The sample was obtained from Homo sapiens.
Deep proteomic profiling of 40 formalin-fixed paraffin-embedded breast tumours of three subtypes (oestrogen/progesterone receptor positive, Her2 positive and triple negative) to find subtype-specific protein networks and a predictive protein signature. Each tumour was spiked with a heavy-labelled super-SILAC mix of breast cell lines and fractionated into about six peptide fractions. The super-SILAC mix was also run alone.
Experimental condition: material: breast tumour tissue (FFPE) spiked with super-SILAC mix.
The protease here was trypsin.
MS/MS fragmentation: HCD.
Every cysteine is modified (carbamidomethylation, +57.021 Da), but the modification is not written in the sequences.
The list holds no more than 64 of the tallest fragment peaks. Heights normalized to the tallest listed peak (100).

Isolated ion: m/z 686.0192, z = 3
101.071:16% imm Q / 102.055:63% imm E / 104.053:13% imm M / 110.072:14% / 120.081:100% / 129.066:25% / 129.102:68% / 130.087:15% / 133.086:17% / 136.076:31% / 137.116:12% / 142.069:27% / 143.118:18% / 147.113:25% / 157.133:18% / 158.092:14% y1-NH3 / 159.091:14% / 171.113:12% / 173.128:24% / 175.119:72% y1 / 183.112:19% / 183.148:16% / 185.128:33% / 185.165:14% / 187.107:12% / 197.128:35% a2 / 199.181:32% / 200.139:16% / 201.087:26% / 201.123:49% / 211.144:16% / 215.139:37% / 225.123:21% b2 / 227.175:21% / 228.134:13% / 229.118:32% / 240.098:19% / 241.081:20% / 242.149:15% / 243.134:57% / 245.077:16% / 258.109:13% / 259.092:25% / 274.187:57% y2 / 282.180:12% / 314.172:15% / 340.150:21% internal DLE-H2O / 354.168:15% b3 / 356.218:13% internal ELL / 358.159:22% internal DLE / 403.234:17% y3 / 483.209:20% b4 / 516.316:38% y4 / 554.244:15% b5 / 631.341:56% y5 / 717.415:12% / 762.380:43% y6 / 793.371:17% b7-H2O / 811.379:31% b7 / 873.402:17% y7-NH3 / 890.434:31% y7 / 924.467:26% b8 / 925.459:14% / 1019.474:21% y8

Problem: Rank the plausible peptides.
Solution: (-17.03)-QLEEAKELLEQMDLEVR
Match confidence: high
Not ruled out: -

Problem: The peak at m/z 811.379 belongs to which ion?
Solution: m/z 811.379: b7, the first 7 residues (QLEEAKE), charge 1+.